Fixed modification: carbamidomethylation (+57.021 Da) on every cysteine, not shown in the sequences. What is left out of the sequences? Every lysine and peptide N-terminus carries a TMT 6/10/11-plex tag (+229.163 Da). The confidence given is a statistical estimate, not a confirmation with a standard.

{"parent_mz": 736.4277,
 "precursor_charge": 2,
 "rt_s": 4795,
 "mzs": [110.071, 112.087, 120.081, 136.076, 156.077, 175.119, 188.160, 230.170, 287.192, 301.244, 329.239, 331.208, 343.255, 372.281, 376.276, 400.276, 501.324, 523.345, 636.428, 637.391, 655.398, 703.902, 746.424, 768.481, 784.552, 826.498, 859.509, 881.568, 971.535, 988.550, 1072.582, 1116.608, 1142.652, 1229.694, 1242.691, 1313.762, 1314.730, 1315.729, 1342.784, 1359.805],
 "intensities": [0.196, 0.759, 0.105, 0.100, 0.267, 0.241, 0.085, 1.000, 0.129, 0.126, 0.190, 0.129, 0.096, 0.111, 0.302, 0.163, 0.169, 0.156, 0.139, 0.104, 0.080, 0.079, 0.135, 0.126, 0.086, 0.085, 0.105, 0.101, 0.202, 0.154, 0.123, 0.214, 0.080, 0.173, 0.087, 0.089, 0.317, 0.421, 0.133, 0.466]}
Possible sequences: {"GITPGLLMEGVR": "99%"}
Molecular formula: C62[13C]4H115N16[15N]O18S
Calculated monoisotopic mass: 1470.8431 Da
Precursor mass error: -1.5 ppm
Cleavages seen: 8 of 11
Protein: D-fructose 1,6-bisphosphatase class 2/sedoheptulose 1,7-bisphosphatase (Synpcc7942_0505, Q31QY2)
Protein positions: 296-307
Taxon: Synechococcus elongatus
Residues the ladder does not order: P4-G5, M8-E9, G10-V11
Ions assigned: 112.087 (imm. R-NH3), 175.119 (y1), 230.170 (cleaved tag), 287.192 (b1), 331.208 (y3), 372.281 (a2), 400.276 (b2), 501.324 (b3), 637.391 (b5-H2O), 655.398 (b5), 768.481 (b6), 881.568 (b7), 971.535 (y9), 1072.582 (y10)

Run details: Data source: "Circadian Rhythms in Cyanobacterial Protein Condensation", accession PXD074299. The biological material was derived from Synechococcus elongatus PCC 7942 = FACHB-805. The digesting enzyme was trypsin. How were the spectra acquired? On Orbitrap Fusion Lumos, using HCD.